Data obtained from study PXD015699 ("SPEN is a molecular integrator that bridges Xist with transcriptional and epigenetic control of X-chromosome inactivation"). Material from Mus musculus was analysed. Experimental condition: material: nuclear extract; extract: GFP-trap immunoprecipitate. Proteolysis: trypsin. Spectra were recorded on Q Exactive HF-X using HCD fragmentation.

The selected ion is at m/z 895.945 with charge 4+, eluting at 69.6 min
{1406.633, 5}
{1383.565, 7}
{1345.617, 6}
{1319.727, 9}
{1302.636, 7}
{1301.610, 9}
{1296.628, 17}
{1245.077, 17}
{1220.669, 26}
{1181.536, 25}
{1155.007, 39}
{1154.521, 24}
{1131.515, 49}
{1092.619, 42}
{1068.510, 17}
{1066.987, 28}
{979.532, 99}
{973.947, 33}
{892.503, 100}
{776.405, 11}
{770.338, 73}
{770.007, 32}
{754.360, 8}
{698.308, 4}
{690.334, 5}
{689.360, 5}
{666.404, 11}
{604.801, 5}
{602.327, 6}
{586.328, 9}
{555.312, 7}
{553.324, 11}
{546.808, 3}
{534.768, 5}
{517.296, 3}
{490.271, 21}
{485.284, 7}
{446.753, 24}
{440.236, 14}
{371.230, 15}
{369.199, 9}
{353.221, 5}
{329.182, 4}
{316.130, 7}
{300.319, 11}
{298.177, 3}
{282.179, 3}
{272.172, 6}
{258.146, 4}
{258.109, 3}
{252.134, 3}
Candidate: KLEPSPESEAVEKDEDYWEVQISPELLAHGR 99%
Mods: none; Chemical formula: C158H242N40O55; Matched intensity: 66%; Backbone bonds with an ion: 15 of 30; Order not shown by the fragments: K1-E3, P4-S5, P6-A10, V11-E12, K13-Y17, P24-E25, H29-R31
Peak annotations: 892.50 -> y8, 979.53 -> y9, 1131.52 -> b19++, 1092.62 -> y10, 973.95 -> b17++, 1066.99 -> b18++, 1220.67 -> y11, 446.75 -> y8++, 490.27 -> y9++, 1068.51 -> b10, 1245.08 -> b21++, 1296.63 -> b12, 371.23 -> b3, 440.24 -> y4, 553.32 -> y5, 666.40 -> y6, 369.20 -> y3, 1301.61 -> b22++, 1319.73 -> y12, 316.13 -> int(WE), 555.31 -> b5, 602.33 -> y11-NH3++, 353.22 -> b3-H2O, 534.77 -> b10++, 329.18 -> int(QIS), 258.15 -> int(EK), 546.81 -> y10++, 298.18 -> y8+++